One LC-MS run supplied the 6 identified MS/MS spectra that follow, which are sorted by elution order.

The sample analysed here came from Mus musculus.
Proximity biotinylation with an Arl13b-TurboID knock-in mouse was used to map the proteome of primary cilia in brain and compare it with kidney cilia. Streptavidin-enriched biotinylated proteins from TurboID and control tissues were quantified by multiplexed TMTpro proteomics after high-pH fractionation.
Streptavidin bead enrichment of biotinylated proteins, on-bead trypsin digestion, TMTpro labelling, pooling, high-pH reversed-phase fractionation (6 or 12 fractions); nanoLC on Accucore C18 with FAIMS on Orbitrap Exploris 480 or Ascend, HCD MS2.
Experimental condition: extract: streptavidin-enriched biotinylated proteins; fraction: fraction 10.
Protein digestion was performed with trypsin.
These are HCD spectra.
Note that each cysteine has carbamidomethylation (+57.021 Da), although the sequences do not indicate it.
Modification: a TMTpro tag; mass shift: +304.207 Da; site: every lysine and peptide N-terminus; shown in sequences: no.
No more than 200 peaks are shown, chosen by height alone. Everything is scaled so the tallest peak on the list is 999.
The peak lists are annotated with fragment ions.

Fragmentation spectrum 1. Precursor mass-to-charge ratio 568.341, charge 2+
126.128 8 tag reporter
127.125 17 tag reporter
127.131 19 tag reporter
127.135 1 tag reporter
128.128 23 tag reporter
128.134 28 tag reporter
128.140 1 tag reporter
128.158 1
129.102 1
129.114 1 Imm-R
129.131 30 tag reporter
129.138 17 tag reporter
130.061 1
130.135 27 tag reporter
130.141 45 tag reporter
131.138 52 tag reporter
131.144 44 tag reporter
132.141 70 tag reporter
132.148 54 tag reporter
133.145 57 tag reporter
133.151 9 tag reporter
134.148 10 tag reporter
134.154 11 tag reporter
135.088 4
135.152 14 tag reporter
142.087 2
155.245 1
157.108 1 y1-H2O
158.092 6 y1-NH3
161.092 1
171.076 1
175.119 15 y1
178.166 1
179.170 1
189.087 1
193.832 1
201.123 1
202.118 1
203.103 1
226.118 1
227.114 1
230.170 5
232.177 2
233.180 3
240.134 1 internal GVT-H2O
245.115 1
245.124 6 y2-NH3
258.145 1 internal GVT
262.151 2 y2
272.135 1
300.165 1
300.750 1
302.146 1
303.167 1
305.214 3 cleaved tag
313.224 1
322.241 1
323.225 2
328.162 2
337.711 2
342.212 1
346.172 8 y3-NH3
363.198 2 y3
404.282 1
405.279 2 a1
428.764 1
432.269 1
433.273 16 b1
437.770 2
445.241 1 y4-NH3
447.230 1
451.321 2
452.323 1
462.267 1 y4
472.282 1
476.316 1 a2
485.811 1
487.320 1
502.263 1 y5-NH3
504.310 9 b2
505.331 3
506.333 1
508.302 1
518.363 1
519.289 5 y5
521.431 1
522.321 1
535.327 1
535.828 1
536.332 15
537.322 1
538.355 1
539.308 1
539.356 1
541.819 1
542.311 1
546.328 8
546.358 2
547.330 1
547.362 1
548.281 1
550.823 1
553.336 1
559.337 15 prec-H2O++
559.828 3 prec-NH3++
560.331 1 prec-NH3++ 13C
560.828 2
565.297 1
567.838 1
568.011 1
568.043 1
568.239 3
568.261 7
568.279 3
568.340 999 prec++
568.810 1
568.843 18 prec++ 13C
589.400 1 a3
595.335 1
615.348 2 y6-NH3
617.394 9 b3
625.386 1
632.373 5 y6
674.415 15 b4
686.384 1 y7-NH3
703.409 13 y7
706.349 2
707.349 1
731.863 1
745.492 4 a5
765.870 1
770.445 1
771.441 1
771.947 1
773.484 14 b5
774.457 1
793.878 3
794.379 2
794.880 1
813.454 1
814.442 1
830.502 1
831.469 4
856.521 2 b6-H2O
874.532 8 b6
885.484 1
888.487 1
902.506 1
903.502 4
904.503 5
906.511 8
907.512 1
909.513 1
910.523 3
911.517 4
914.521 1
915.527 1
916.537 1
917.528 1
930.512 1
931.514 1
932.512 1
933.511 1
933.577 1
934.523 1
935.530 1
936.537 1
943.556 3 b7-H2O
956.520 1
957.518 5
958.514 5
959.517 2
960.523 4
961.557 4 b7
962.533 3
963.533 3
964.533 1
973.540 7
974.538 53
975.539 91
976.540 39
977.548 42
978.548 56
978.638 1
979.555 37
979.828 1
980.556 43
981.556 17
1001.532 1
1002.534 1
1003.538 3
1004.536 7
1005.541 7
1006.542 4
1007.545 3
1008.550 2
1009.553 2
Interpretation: QALGVTSR
Certainty: almost certain, 99%
Explained intensity: 74% | Protein: Mitochondrial adenyl nucleotide antiporter SLC25A23 (Slc25a23, Q6GQS1) | Order taken from the database: none

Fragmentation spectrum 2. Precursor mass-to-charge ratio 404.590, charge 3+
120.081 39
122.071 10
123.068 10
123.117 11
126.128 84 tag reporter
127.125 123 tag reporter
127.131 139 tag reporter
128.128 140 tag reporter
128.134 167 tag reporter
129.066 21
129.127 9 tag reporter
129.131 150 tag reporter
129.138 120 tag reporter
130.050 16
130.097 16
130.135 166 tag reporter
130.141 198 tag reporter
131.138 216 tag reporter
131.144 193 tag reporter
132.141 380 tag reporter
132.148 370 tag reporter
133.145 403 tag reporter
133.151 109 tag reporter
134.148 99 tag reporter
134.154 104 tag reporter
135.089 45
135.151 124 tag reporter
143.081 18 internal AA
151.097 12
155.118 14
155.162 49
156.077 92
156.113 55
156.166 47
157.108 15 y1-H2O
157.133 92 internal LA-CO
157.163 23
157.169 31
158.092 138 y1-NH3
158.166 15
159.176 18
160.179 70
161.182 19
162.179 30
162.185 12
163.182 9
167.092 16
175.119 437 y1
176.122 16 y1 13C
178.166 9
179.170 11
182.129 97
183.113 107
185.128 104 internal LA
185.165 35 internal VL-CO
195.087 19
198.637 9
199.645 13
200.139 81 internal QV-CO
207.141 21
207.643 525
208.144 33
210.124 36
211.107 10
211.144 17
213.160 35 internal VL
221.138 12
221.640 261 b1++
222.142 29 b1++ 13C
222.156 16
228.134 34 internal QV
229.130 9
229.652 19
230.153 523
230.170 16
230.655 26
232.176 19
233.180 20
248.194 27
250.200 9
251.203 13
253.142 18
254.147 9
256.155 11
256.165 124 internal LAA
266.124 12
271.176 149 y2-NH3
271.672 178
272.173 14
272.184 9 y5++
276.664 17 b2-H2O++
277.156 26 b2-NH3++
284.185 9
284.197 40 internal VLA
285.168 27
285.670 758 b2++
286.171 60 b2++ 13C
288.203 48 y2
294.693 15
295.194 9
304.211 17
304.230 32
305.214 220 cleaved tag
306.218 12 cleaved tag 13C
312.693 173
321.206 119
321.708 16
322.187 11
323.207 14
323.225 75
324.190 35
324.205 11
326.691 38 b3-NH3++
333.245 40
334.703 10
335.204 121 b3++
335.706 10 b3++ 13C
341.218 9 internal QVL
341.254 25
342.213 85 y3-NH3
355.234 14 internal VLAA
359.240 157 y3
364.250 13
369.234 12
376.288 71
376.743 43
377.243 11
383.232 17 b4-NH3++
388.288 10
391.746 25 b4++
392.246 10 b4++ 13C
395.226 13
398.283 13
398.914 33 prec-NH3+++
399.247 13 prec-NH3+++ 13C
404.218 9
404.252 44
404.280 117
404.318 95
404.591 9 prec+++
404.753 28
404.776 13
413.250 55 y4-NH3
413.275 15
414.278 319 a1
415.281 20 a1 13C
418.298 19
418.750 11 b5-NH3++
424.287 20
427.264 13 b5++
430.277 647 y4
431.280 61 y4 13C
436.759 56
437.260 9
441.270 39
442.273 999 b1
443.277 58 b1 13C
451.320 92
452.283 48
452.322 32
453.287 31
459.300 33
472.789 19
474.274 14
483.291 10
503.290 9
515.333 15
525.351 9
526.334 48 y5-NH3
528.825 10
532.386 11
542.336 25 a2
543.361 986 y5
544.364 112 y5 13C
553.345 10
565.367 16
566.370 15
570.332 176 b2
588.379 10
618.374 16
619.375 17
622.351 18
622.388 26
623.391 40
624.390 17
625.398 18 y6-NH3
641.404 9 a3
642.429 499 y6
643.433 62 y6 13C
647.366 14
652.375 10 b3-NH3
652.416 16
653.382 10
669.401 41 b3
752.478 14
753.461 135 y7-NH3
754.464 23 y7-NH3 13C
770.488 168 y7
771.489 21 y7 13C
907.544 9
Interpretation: HQVLAALR
Certainty: almost certain, 99%
Explained intensity: 72% | Protein: Regulator of MON1-CCZ1 complex (Rmc1, Q8VC42) | Order taken from the database: none

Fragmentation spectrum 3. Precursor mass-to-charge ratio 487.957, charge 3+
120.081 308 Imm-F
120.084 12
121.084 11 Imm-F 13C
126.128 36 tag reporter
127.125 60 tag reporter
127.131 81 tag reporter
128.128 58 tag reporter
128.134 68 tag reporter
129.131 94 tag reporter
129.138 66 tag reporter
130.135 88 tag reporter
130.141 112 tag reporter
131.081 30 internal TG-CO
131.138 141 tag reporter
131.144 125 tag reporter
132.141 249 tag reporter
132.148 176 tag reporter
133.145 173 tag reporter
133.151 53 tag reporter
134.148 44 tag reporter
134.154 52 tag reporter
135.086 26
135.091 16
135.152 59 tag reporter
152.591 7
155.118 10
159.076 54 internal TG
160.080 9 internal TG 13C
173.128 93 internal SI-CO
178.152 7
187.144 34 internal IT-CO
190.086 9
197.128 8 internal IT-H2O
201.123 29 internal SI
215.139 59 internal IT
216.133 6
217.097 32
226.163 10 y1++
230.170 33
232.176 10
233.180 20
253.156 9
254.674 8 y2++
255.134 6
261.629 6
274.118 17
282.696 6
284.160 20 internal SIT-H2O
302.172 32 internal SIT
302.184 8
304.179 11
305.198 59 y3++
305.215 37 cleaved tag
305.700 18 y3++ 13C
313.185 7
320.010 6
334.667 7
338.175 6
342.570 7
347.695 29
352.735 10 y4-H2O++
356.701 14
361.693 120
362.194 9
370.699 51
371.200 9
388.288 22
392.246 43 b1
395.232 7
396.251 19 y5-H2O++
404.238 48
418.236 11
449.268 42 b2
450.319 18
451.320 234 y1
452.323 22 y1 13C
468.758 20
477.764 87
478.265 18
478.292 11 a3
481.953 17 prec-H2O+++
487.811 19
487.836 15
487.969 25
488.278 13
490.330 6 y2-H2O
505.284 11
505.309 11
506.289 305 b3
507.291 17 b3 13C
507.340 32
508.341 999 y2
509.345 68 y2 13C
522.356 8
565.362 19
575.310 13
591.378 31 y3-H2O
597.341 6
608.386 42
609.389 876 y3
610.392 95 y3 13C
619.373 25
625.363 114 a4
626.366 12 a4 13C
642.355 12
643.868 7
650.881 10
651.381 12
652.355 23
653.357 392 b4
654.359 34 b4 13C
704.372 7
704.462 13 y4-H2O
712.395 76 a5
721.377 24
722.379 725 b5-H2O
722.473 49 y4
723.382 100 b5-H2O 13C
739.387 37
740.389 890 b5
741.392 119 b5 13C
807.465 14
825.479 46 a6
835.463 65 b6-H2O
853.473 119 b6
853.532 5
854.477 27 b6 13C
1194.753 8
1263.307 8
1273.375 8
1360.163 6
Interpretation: SGGFSITGK
Certainty: almost certain, 99%
Explained intensity: 87% | Protein: G-protein coupled receptor-associated protein LMBRD2 (Lmbrd2, Q8C561) | Order taken from the database: none

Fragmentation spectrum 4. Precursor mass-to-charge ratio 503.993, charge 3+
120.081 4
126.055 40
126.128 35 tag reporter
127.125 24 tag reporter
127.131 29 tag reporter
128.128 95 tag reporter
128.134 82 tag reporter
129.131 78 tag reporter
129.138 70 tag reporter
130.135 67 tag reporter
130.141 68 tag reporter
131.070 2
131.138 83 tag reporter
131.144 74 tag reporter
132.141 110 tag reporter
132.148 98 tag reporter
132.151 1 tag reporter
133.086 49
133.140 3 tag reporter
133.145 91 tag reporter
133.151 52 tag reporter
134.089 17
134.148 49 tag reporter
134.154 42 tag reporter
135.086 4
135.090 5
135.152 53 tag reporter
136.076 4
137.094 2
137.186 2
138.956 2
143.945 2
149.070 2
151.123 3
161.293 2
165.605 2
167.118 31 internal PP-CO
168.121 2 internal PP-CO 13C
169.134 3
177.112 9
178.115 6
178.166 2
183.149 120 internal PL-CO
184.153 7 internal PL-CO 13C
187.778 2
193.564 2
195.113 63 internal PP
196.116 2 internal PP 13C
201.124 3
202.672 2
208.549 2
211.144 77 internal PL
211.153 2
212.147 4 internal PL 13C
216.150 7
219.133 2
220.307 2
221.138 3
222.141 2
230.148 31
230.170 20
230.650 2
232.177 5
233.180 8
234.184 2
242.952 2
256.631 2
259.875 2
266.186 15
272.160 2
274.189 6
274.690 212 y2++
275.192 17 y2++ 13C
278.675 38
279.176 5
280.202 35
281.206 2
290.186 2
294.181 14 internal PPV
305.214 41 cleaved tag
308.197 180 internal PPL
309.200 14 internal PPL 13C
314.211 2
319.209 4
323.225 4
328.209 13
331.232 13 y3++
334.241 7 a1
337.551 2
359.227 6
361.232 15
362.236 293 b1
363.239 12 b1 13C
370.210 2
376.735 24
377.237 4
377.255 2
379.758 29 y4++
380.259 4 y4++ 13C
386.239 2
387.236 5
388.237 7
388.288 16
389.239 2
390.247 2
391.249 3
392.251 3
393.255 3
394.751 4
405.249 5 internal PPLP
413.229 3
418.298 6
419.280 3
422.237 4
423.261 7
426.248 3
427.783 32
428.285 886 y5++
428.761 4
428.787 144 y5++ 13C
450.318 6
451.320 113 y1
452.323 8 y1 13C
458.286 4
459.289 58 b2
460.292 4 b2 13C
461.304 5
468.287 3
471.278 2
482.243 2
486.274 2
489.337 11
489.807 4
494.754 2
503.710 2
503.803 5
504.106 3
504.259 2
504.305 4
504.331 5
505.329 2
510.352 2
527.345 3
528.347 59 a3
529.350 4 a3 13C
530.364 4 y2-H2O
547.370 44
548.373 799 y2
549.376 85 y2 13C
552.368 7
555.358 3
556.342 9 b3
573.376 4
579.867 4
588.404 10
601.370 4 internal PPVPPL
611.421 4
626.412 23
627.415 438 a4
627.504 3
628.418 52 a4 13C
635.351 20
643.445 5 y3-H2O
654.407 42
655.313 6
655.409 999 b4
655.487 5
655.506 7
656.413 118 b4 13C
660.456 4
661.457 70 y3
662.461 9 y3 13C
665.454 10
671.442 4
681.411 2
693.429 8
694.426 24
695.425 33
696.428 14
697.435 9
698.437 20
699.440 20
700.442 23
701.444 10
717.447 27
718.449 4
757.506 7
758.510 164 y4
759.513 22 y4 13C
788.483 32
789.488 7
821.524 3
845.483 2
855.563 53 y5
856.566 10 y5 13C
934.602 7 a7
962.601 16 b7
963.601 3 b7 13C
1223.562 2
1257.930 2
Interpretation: GPPVPPLPK
Certainty: almost certain, 99%
Explained intensity: 86% | Order taken from the database: none

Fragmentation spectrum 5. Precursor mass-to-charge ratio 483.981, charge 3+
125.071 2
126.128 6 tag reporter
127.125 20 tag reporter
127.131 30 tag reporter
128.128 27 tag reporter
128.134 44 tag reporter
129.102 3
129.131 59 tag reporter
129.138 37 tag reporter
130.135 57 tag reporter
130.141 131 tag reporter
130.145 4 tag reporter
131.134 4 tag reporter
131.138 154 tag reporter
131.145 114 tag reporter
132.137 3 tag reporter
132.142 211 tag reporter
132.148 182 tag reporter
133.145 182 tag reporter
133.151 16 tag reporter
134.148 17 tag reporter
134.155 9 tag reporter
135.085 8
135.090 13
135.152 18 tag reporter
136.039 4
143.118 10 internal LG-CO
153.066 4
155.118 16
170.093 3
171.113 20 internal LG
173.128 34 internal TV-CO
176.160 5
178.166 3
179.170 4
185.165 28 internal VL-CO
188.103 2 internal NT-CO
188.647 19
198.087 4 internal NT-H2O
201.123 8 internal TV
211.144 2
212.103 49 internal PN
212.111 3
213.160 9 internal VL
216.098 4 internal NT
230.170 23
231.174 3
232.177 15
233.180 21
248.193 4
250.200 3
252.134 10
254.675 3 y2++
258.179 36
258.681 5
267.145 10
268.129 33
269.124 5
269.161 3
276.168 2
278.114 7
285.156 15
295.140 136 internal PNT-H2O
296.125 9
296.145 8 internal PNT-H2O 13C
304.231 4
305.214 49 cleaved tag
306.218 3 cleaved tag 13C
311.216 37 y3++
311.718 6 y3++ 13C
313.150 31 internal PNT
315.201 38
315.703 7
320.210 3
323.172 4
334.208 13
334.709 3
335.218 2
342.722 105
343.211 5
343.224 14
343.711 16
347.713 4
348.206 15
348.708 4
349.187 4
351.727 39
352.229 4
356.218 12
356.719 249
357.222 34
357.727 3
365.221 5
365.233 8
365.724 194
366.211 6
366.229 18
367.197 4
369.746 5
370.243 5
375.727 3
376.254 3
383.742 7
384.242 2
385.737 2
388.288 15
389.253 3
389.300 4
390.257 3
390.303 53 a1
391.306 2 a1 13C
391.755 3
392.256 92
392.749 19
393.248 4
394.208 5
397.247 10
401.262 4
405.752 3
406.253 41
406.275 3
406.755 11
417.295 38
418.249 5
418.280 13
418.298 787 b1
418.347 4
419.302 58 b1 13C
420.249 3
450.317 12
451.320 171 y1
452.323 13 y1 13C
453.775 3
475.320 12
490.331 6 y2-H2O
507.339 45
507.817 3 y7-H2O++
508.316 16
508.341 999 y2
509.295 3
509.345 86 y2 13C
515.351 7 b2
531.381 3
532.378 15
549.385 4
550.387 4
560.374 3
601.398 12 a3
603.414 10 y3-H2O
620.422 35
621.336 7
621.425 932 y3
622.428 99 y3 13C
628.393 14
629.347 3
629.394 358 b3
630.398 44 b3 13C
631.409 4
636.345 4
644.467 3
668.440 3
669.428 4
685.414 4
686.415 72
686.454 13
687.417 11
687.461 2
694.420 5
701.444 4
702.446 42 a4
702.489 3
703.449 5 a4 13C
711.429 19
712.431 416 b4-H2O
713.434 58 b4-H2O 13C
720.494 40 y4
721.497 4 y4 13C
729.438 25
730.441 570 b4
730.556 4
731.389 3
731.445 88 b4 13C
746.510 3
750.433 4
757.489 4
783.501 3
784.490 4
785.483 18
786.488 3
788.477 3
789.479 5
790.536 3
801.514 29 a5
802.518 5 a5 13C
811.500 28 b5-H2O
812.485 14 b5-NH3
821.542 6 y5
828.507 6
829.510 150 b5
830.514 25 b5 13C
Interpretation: LPNTVLGK
Certainty: almost certain, 99%
Explained intensity: 79% | Protein: EH domain-containing protein 1 (Ehd1, Q9WVK4) | Order taken from the database: none

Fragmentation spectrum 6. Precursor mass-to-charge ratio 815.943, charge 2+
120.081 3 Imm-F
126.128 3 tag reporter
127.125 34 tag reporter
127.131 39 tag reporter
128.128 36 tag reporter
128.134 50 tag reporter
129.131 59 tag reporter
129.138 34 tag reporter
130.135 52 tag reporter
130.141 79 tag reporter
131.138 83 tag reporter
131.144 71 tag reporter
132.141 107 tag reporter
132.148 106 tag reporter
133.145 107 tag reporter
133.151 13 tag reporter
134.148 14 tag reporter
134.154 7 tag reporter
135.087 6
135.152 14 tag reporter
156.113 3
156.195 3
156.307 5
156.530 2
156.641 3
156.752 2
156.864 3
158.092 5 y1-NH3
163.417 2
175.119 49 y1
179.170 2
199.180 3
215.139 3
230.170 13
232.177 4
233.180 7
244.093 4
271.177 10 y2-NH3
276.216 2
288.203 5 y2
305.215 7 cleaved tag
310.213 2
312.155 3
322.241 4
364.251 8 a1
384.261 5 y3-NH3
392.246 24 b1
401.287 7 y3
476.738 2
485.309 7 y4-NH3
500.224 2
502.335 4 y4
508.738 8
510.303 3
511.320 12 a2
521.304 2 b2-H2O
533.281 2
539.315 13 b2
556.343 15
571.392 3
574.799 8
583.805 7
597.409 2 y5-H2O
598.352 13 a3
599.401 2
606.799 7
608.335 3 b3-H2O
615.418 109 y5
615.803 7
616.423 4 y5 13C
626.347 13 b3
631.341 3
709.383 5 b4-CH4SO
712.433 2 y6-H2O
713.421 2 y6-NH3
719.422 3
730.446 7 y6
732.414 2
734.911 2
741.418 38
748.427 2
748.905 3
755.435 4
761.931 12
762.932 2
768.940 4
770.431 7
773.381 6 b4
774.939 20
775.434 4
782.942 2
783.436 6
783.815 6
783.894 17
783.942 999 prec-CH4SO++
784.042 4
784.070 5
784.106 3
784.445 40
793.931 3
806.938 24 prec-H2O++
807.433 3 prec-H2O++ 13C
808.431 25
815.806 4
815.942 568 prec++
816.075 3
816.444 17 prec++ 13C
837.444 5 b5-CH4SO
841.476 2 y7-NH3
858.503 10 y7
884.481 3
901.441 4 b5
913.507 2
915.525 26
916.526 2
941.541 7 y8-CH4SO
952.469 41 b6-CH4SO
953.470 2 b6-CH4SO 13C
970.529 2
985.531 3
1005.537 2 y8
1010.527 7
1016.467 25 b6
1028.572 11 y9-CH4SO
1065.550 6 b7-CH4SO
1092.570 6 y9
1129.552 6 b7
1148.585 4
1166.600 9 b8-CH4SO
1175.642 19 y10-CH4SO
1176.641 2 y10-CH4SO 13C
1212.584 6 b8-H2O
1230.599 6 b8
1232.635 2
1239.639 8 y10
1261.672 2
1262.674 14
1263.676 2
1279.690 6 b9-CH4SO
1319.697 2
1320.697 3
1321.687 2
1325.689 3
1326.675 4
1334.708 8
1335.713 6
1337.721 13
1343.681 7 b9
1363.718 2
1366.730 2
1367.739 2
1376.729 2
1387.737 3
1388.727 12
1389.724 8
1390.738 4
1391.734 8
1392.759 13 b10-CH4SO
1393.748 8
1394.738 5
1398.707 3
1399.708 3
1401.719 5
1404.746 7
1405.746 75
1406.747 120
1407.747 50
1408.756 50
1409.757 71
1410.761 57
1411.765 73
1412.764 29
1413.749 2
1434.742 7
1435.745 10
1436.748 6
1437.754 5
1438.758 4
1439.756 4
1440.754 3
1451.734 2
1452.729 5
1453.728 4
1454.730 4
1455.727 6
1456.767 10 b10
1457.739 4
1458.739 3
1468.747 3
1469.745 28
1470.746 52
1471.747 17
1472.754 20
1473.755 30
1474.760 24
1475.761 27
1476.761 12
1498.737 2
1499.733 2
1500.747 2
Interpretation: SFSM(ox)QDLTLIR
Certainty: highly likely, 90%
Explained intensity: 69% | Protein: Receptor expression-enhancing protein 2 (Reep2, Q8VCD6) | Order taken from the database: none